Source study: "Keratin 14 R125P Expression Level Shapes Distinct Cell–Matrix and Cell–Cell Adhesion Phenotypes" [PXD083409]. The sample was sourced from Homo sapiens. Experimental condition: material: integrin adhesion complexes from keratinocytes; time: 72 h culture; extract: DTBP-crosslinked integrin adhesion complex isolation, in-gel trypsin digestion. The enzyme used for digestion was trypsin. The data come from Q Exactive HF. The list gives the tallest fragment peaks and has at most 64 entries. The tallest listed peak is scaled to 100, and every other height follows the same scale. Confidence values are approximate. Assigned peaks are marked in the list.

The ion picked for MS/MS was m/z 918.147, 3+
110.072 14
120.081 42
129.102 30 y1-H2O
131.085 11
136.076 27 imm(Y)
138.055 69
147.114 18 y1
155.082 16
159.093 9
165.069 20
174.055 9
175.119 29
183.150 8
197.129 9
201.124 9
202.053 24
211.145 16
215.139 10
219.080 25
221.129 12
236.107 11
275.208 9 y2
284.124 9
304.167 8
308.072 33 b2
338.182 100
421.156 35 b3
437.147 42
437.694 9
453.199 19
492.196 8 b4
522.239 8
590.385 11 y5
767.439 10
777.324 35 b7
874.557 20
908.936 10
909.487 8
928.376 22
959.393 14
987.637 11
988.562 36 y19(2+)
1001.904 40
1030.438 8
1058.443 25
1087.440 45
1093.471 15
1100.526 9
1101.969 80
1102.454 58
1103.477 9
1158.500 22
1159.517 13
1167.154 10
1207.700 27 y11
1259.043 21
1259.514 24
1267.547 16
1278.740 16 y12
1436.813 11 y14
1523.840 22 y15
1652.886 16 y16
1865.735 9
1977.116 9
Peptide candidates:
#1 M[+15.9949]C[+57.0215]LAADVPLIESGTAGYLGQVTTIKK (prob. 99%)
Formula: C120H202N30O39S2 | Calculated mass: 2751.4187 Da | Backbone bonds with an ion: 12 of 25 | Species: Homo sapiens | Observed mass: 2751.419 Da